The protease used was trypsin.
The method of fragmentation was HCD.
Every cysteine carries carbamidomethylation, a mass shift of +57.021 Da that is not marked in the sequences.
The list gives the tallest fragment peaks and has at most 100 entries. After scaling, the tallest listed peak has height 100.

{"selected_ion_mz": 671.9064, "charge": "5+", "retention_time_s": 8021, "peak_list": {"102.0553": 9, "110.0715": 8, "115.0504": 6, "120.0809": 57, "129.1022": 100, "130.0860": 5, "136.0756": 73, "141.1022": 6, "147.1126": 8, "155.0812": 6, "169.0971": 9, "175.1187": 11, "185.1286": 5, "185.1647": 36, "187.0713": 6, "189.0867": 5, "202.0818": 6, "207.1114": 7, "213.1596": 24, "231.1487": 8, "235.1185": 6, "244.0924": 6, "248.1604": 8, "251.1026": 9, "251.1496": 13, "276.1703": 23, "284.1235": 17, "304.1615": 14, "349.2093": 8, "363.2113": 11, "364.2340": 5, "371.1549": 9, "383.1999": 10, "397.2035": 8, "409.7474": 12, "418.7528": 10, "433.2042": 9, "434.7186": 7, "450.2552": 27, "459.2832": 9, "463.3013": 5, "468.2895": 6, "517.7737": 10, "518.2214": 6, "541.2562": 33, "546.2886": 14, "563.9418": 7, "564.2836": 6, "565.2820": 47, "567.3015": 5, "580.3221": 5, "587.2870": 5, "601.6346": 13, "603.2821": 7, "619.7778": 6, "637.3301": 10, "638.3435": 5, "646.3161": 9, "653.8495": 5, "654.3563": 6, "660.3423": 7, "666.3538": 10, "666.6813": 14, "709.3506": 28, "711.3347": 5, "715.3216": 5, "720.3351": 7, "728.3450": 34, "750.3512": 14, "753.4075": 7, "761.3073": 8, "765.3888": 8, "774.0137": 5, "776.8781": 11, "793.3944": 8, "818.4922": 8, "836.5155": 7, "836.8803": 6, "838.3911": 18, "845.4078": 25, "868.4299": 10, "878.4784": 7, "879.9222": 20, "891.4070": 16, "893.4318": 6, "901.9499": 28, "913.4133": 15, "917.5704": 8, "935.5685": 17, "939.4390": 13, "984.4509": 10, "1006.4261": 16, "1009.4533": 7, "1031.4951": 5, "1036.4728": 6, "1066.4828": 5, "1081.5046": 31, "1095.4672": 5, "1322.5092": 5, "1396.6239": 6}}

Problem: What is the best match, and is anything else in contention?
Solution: FKPGESFGGETSNSGDPHKGFSVDYYN(deam)TTTK 0.99

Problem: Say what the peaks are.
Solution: imm(E) 102.0553 | imm(H) 110.0715 | imm(F) 120.0809 | y1-H2O+ 129.1022 | y1-NH3+ 130.0860 | imm(Y) 136.0756 | y1+ 147.1126 | b4-NH3++ 207.1114 | internal GGE 244.0924 | y2+ 248.1604 | b2+ 276.1703 | internal PGE 284.1235 | y3+ 349.2093 | internal PHK 363.2113 | internal PGES 371.1549 | y4+ 450.2552 | internal PGESF 518.2214 | y5+ 565.2820 | internal PHKGF 567.3015 | b6+ 646.3161 | y6+ 728.3450 | a7+ 765.3888 | y21+++ 774.0137 | b7+ 793.3944 | y15++ 879.9222 | y7+ 891.4070 | y8+ 1006.4261 | y18++ 1009.4533 | b10+ 1036.4728 | y19++ 1066.4828 | y12+ 1396.6239

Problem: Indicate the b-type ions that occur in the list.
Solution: b2, b6, b7 and b10.

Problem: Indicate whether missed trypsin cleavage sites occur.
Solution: Missed cleavage count: 1; located after K19.

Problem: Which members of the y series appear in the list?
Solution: y1, y2, y3, y4, y5, y6, y7, y8, y12, y15, y18, y19 and y21.